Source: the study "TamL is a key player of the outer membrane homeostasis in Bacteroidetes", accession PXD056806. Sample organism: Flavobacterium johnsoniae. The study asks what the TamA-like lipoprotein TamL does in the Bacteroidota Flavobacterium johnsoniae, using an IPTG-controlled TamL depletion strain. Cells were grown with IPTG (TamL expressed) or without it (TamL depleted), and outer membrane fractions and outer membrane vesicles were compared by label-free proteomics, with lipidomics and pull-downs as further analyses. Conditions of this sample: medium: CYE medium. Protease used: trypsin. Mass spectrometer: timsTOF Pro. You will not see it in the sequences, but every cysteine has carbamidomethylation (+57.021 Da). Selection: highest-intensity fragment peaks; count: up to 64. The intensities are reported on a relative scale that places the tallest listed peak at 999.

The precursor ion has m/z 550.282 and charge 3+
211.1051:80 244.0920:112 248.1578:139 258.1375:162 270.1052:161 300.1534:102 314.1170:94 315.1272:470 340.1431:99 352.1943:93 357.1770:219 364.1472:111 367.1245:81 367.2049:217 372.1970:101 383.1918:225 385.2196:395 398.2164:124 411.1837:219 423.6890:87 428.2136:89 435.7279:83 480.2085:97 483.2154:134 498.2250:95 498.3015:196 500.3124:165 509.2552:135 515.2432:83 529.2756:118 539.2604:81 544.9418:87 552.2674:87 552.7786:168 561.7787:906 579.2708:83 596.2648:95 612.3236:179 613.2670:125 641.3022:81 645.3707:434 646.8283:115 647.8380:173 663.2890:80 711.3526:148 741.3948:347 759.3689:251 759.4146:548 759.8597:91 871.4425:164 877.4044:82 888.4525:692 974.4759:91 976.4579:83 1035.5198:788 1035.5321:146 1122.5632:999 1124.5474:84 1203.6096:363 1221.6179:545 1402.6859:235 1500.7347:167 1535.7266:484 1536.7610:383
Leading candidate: LNEAVSFENFLHTK, almost certain, 99%
PTMs: none; Molecular formula: C75H113N19O23; Bond coverage: 12 of 13; Measured neutral mass: 1647.824 Da
Ions assigned:
211.1051 80 b2-17
244.0920 112 internal NE
248.1578 139 y2
258.1375 162 ?
270.1052 161 ?
300.1534 102 internal EAV
314.1170 94 ?
315.1272 470 internal NEA
340.1431 99 b3-17
352.1943 93 internal LHT
357.1770 219 b3
364.1472 111 internal SFE
367.1245 81 ?
367.2049 217 y3-18
372.1970 101 ?
383.1918 225 ?
385.2196 395 y3
398.2164 124 internal FLH
411.1837 219 b4-17
423.6890 87 ?
428.2136 89 b4
435.7279 83 y7-18^2+
480.2085 97 ?
483.2154 134 ?
498.2250 95 ?
498.3015 196 y4
500.3124 165 ?
509.2552 135 y8-18^2+
515.2432 83 ?
529.2756 118 ?
539.2604 81 ?
544.9418 87 ?
552.2674 87 ?
552.7786 168 y9-18^2+
561.7787 906 y9^2+
579.2708 83 ?
596.2648 95 ?
612.3236 179 ?
613.2670 125 ?
641.3022 81 ?
645.3707 434 y5
646.8283 115 y11^2+
647.8380 173 ?
663.2890 80 ?
711.3526 148 y12^2+
741.3948 347 y6-18
759.3689 251 y13-18^2+
759.4146 548 y6
759.8597 91 y13-17^2+
871.4425 164 y7-17
877.4044 82 ?
888.4525 692 y7
974.4759 91 ?
976.4579 83 ?
1035.5198 788 y8
1035.5321 146 ?
1122.5632 999 y9
1124.5474 84 ?
1203.6096 363 y10-18
1221.6179 545 y10
1402.6859 235 ?
1500.7347 167 ?
1535.7266 484 y13
1536.7610 383 ?